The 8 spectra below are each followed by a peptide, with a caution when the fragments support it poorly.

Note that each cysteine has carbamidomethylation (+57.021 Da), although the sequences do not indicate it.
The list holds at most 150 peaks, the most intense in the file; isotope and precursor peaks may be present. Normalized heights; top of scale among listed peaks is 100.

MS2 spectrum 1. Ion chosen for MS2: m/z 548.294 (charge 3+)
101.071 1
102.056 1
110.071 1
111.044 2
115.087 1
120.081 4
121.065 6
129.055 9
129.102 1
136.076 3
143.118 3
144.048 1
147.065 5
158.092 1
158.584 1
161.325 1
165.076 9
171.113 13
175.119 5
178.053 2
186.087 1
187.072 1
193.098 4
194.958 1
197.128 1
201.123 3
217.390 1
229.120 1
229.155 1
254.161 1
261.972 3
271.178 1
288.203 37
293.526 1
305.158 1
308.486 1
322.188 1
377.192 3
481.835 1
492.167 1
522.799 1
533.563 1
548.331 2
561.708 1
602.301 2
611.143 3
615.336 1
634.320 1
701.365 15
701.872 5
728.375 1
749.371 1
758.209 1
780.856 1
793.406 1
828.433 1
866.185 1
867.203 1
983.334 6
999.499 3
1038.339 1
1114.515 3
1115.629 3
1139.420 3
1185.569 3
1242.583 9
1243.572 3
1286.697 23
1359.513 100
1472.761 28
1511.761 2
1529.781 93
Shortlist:
  LGADGNALFRQPDLR, 0.99
Chemical formula: C71H115N23O22; Cleavages seen: 9 of 14; Source protein: Succinate--CoA ligase [ADP-forming] subunit beta (sucC, P0A838); Residues: 216-230; Residues whose order the peaks leave open: L8-D13
Marked peaks: 101.071 imm Q, 120.081 imm F, 143.118 a2, 158.092 y1-NH3, 171.113 b2, 175.119 y1, 186.087 NA internal, 187.072 AD internal, 201.123 DL-CO internal, 229.120 DL internal, 271.178 y2-NH3, 288.203 y2, 522.799 y8^2, 615.336 y10^2, 701.365 y12^2, 701.872 y12^2 isotope, 728.375 y13-NH3^2, 1115.629 y9, 1286.697 y11, 1472.761 y13, 1511.761 y14-H2O, 1529.781 y14

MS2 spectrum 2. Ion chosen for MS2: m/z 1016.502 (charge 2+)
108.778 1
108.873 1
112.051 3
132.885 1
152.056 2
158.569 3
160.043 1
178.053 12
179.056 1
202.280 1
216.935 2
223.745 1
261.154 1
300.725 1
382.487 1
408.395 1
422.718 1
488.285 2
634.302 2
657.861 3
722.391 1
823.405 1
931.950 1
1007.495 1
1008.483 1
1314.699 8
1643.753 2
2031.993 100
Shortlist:
  AVTDSDEPPVVRYDVQNK, 0.90
Chemical formula: C87H138N24O32; Cleavages seen: 5 of 17; Source protein: Tryptophan--tRNA ligase (trpS, P67589); Residues: 223-240; Residues whose order the peaks leave open: A1-D4, S5-D6, P8-D14, V15-Q16, N17-K18
Marked peaks: 261.154 y2, 488.285 y4, 657.861 y11^2, 722.391 y12^2, 823.405 y14^2, 1007.495 prec-H2O^2, 1314.699 y11, 2031.993 prec

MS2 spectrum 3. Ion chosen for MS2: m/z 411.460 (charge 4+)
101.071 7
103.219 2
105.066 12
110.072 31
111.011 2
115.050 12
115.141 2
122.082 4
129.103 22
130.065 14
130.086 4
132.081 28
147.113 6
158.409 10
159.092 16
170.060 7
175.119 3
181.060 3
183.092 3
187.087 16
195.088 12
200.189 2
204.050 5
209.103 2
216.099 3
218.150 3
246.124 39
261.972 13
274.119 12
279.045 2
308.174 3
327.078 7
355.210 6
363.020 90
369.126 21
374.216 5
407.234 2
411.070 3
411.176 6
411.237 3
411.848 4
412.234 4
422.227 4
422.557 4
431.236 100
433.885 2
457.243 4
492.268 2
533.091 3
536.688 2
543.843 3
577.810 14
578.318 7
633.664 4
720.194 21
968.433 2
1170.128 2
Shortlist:
  SWSQGHLQINHHAK, 0.90
Chemical formula: C72H107N25O20; Cleavages seen: 6 of 13; Residues whose order the peaks leave open: S1-W2, S3-Q4, G5-N10
Marked peaks: 101.071 imm Q, 110.072 imm H, 129.103 y1-H2O, 130.086 y1-NH3, 147.113 y1, 159.092 imm W, 218.150 y2, 246.124 a2, 274.119 b2, 308.174 GHL internal, 355.210 y3, 457.243 y12^3, 492.268 y4, 577.810 y10^2

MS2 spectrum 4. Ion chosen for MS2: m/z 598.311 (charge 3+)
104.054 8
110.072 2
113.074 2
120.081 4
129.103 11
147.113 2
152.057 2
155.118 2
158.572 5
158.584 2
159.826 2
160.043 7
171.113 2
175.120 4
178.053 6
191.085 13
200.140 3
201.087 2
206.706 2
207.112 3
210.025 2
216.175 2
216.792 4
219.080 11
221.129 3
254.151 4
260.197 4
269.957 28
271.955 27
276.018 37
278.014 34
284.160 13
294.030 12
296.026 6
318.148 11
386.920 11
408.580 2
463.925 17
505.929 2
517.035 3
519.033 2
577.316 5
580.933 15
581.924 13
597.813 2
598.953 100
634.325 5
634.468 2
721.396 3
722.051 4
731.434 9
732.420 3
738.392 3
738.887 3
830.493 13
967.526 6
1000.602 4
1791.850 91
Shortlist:
  M(ox)AVAESGMGIVEDKVIK, 0.90
Chemical formula: C76H133N19O26S2; Cleavages seen: 7 of 16; Source protein: Bifunctional aldehyde-alcohol dehydrogenase AdhE (adhE, P0A9Q8); Residues: 52-68; Residues whose order the peaks leave open: M1-A2, A4-M8, G9-I10, E12-V15
Marked peaks: 104.054 imm M, 129.103 y1-H2O, 147.113 y1, 191.085 a2, 219.080 b2, 254.151 b3-CH4SO, 260.197 y2, 318.148 b3, 731.434 y6, 738.392 y14^2, 830.493 y7, 1000.602 y9

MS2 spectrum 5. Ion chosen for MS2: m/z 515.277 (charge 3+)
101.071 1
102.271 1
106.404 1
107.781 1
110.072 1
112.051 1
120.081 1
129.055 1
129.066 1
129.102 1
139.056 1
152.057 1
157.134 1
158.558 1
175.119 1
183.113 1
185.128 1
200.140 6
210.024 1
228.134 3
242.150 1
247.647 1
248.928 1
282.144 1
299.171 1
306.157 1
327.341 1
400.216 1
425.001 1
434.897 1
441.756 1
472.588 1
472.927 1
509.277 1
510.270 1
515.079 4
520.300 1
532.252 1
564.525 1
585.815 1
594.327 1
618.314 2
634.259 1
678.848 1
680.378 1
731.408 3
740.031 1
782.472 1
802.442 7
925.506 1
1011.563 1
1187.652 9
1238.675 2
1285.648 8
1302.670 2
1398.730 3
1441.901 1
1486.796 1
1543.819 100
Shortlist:
  GAIDMIVRRPEMR, 0.90
Chemical formula: C64H114N22O18S2; Cleavages seen: 7 of 12; Source protein: Acetyl-coenzyme A carboxylase carboxyl transferase subunit beta (accD, P0A9Q6); Residues: 255-267; Residues whose order the peaks leave open: M5-R9, P10-E11
Marked peaks: 101.071 a2, 129.066 b2, 175.119 y1, 242.150 b3, 306.157 y2, 434.897 y10^3, 472.588 y11^3, 472.927 y11^3 isotope, 509.277 prec-H2O^3, 520.300 y8-NH3^2, 532.252 y4, 585.815 y9-NH3^2, 594.327 y9^2, 925.506 y7-H2O, 1187.652 y9, 1238.675 b11, 1285.648 y10-NH3, 1302.670 y10, 1398.730 y11-NH3, 1486.796 y12, 1543.819 prec

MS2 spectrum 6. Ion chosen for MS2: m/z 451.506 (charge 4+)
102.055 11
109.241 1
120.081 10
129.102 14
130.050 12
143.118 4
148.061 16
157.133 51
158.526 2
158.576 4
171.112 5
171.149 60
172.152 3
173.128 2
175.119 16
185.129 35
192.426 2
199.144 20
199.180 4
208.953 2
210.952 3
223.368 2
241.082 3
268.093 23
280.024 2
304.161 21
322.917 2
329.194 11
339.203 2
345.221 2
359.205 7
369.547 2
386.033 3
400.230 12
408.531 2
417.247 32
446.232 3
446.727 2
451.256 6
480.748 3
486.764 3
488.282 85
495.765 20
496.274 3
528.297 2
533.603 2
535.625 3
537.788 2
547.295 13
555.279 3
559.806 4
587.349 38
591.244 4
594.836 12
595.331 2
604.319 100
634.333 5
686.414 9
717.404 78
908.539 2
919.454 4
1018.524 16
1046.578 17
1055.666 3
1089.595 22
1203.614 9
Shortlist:
  VVSDKMEKSIVVAIER, 0.90
Chemical formula: C78H139N21O25S; Cleavages seen: 7 of 15; Source protein: Small ribosomal subunit protein uS17 (rpsQ, P0AG65); Residues: 12-27; Residues whose order the peaks leave open: S3-I10
Marked peaks: 102.055 imm E, 171.149 a2, 172.152 a2 isotope, 175.119 y1, 199.144 b2, 304.161 y2, 417.247 y3, 488.282 y4, 535.625 y14^3, 587.349 y5, 686.414 y6

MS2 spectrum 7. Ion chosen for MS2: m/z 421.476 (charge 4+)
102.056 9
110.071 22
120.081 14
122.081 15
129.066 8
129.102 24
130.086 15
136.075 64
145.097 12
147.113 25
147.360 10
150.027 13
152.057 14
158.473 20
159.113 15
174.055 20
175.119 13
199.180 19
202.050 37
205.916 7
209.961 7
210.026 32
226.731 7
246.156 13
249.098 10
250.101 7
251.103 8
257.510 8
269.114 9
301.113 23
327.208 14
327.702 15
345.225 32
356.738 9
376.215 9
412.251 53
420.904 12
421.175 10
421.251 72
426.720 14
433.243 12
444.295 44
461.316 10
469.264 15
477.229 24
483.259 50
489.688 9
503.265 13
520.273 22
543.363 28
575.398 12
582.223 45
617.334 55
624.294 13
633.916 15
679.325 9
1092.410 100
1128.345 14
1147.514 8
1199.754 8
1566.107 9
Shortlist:
  SSVGHIRDLPTSGSAAK, 0.90
Chemical formula: C70H119N23O25; Cleavages seen: 7 of 16; Source protein: DNA topoisomerase 1 (topA, P06612); Residues: 29-45; Residues whose order the peaks leave open: S1-D8, P10-T11
Marked peaks: 110.071 imm H, 129.102 y1-H2O, 130.086 y1-NH3, 145.097 y3^2, 147.113 y1, 376.215 y4, 426.720 b8^2, 433.243 y5, 483.259 b9^2, 520.273 y6

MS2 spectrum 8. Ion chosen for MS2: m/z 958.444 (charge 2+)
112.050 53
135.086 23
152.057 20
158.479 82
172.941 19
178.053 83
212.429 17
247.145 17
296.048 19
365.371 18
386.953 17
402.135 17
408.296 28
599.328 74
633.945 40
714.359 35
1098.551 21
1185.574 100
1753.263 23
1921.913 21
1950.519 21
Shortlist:
  ACEEAGISAEAIDPQQAR, 0.60
Marked peaks: 599.328 y5, 714.359 y6, 1098.551 y10, 1185.574 y11

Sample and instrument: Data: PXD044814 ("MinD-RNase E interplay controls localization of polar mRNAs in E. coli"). The biological source of the sample is Escherichia coli. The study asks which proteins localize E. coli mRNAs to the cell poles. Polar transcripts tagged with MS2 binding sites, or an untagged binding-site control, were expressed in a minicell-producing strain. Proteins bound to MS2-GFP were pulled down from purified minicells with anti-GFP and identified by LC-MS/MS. The protein sample was treated with trypsin for digestion. Acquisition instrument: Q Exactive Plus. The software merged each recognised isotope cluster into one peak at charge 1.